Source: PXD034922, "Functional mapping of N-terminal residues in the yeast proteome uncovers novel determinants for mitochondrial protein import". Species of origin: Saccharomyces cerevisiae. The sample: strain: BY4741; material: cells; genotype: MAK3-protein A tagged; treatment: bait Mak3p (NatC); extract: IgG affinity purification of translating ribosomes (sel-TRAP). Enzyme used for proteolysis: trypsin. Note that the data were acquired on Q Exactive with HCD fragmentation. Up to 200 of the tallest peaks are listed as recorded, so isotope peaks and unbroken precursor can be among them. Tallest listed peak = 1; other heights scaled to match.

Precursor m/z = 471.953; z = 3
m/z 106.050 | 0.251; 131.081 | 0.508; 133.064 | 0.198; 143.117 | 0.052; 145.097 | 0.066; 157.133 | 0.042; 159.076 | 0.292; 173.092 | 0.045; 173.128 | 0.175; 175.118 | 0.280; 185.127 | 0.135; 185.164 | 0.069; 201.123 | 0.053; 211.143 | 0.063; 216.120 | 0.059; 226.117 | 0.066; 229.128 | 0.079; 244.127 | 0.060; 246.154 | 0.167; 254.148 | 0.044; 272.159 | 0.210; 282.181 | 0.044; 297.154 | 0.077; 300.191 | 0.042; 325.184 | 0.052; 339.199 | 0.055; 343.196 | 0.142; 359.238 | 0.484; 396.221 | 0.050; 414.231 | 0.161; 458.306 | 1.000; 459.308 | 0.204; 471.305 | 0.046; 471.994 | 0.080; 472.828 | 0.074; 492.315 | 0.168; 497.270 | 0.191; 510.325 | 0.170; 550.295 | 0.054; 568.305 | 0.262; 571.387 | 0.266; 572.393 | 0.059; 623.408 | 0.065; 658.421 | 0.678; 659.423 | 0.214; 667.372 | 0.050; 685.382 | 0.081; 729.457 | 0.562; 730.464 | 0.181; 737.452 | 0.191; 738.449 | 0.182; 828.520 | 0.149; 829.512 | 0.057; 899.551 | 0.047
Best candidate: SAIAATAVASLVLAR - confident, 99%
Formula: C62H112N18O19
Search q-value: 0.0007
Peptide ends: one end was not made by the enzyme
Order not shown by the fragments: S1-A2
Annotation: 458.306 is y4+; 658.421 is y6+; 729.457 is y7+; 131.081 is a2+; 359.238 is y3+; 159.076 is b2+; 175.118 is y1+; 571.387 is y5+; 568.305 is b7-H2O+; 659.423 is y6+ 13C; 272.159 is b3+; 459.308 is y4+ 13C; 497.270 is b6-H2O+; 730.464 is y7+ 13C; 173.128 is internal SL-CO; 246.154 is y2+; 414.231 is b5+; 828.520 is y8+; 343.196 is b4+; 185.127 is internal AI; 685.382 is b8+; 229.128 is y2-NH3+; 145.097 is internal AT-CO; 226.117 is internal AAT-H2O; 244.127 is internal AAT; 572.393 is y5+ 13C; 201.123 is internal SL; 325.184 is b4-H2O+; 396.221 is b5-H2O+; 667.372 is b8-H2O+; 899.551 is y9+; 173.092 is internal AT; 254.148 is b3-H2O+; 282.181 is internal SLV-H2O; 300.191 is internal SLV; 157.133 is internal AI-CO